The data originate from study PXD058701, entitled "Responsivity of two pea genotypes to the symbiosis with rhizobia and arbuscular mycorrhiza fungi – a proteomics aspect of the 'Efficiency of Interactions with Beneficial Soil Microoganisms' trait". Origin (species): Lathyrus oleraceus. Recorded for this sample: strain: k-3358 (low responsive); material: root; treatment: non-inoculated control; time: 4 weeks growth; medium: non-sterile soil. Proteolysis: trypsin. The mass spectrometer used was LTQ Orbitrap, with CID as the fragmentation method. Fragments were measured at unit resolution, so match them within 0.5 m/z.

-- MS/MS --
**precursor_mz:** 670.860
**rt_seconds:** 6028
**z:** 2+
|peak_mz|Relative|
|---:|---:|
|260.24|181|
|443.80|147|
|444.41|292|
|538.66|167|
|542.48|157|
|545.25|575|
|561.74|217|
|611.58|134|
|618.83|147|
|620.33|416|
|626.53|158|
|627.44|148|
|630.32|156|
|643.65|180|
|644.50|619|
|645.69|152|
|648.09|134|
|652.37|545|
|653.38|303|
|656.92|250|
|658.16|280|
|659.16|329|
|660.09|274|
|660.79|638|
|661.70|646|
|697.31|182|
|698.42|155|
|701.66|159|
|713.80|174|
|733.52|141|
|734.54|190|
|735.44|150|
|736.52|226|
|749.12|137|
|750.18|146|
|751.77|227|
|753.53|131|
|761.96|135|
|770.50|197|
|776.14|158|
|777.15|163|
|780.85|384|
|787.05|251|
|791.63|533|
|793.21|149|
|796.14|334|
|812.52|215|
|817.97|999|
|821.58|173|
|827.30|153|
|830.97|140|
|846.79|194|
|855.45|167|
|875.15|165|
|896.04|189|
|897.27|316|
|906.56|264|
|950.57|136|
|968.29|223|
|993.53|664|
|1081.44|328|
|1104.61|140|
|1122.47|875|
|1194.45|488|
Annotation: 260.24 = y2+ +IK | 444.41 = y4+ +AI | 545.25 = y5+ +T | 644.50 = y6+ +V | 791.63 = y7+ +F | 906.56 = y8+ +D | 993.53 = y9+ +S | 1122.47 = y10+ +E | 561.74 = y10++ | 697.31 = b6+ | 796.14 = b7+ +V | 897.27 = b8+ +T | 968.29 = b9+ +A | 1081.44 = b10+ +I | 1194.45 = b11+ +I | 1104.61 = y10-H2O+ | 661.70 = parent-H2O++ | 645.69 = y6+ iso1
Possible identities: {"AFESDFVTAIIK": "almost certain, 99%"}
Formula: C63H97N13O19 | Theoretical neutral mass: 1339.7024 Da | Bonds covered: 10 of 11 | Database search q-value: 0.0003 | Source protein: Peroxidase (KIW84_021659, A0A9D5B5N2) | Taxon: Pisum sativum